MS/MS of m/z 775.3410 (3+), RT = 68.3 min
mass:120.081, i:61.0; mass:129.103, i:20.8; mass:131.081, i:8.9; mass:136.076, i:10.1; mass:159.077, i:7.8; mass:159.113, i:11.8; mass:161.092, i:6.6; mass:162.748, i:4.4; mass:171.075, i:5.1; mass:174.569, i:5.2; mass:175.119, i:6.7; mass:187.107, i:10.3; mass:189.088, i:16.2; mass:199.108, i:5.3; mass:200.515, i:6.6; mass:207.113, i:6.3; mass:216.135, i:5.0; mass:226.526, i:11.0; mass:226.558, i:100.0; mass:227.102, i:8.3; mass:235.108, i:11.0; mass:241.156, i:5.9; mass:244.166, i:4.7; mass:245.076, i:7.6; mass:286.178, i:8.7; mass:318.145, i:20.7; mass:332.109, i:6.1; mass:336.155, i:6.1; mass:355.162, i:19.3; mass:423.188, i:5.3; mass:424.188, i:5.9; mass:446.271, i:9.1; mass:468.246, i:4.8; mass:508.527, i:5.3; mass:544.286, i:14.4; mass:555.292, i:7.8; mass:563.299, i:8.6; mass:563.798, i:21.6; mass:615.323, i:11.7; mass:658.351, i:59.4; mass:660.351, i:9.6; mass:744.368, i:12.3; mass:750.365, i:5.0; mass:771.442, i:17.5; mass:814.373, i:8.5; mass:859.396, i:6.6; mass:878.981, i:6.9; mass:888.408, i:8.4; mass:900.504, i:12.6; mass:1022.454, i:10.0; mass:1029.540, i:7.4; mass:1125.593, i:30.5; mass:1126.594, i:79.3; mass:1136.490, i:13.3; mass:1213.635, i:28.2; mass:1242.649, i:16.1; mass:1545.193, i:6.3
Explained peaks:
y1 +R	175.119
y5	544.286
y6 +A	615.323
y7 +E	744.368
y8 +D	859.396
y9 +Y	1022.454
y10 +N	1136.490
y14++	814.373
b2 +AS	159.077
a2	131.081
int SED	332.109
int FFE	424.188
imm. F	120.081
imm. Y	136.076
Candidate: ASEDFFESFKNYDEAGSPQR
Reliability: very likely
Other possibilities: -
Modifications: none; Formula: C102H142N26O37; Theoretical neutral mass: 2323.0029 Da; Precursor mass error: -0.8 ppm; Intensity explained: 22%; Neutral mass: 2323.001 Da
Further peaks fit a co-eluting peptide: STFSPEQIPDLTGR/2 at m/z 774.39, with b2 189.088, b3 336.155, b4 423.188, y4 446.271, y6 658.351, y7 771.442, y10 1125.593

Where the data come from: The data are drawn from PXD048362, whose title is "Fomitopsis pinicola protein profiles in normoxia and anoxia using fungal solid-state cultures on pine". Species sampled: Fomitopsis pinicola. Cleaved with trypsin. Note that the instrument was Orbitrap Exploris 480.